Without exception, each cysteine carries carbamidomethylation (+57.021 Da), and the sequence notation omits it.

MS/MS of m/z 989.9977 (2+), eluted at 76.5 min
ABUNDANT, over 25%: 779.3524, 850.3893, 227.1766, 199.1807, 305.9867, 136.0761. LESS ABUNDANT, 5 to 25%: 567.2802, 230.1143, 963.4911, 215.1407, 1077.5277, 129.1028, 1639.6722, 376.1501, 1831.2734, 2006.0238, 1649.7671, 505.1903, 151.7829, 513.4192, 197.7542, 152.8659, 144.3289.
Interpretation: LLITTDGGMNIAPDYEQK [probable, 90%]
Theoretical neutral mass: 1977.9717 Da
Mass error: +4.6 ppm
Intensity explained: 73%
Cleavages seen: 6 of 17
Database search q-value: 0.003
Protein: Phosphate butyryltransferase (Phosphotransbutyrylase) (ptb1, Q189Q9)
Neutral mass: 1977.981 Da
Order taken from the database: I3-M9, P13-D14, Y15-K18
Fragment annotation: 567.28: y4, 779.35: y6, 850.39: y7, 963.49: y8, 1077.53: y9, 227.18: b2, 129.10: y1-18, 199.18: a2, 215.14: internal IT, 376.15: internal PDY, 136.08: imm Y

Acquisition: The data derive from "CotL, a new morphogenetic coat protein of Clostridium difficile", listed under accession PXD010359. Sample organism: Clostridioides difficile 630. Sample conditions: strain: 630; material: spores; extract: total spore proteins, urea 8 M. Cleavage enzyme: trypsin. MS/MS on Q Exactive HF, fragmentation by HCD.